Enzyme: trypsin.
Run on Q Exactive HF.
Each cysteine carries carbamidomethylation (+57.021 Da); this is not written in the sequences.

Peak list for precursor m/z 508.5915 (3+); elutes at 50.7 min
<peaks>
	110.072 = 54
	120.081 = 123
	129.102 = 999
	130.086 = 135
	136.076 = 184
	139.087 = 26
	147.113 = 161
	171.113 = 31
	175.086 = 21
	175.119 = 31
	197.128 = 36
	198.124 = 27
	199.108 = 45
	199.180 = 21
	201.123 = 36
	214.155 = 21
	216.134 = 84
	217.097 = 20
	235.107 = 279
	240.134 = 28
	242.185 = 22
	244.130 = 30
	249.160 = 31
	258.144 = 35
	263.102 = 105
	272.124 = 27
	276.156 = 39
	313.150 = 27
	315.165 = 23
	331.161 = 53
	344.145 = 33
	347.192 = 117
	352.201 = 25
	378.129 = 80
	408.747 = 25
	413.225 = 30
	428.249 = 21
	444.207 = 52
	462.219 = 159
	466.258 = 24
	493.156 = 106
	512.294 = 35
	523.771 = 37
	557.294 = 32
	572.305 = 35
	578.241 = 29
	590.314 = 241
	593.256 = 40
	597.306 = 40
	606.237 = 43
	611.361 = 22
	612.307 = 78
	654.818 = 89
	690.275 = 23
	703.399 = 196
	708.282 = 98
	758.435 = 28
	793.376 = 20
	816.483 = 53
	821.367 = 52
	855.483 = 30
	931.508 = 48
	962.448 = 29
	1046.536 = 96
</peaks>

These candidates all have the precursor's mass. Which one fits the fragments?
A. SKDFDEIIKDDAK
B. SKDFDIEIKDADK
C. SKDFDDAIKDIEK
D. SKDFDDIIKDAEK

D. In terms of matched b and y ions, the counts are 10 for A, 10 for B, 14 for C and 20 for D.

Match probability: 0.99
Fragment matches:
y1+: 147.113
y2+: 276.156
y3+: 347.192
y4+: 462.219
y5+: 590.314
y6+: 703.399
y6++: 352.201
y7+: 816.483
y7++: 408.747
y8+: 931.508
y8++: 466.258
y9+: 1046.536
y9++: 523.771
y10++: 597.306
y11++: 654.818
b2+: 216.134
b3+: 331.161
b5+: 593.256
b6+: 708.282
b7+: 821.367
y1-H2O+: 129.102
y1-NH3+: 130.086
y2-H2O+: 258.144
y4-H2O+: 444.207
y5-H2O+: 572.305
b2-H2O+: 198.124
b2-NH3+: 199.108
b3-H2O+: 313.150
b6-H2O+: 690.275
a7+: 793.376
DF-CO internal: 235.107
IK internal: 242.185
KD internal: 244.130
DF internal: 263.102
KDA internal: 315.165
DDI internal: 344.145
DFD internal: 378.129
IKDA internal: 428.249
DFDD internal: 493.156
imm. F: 120.081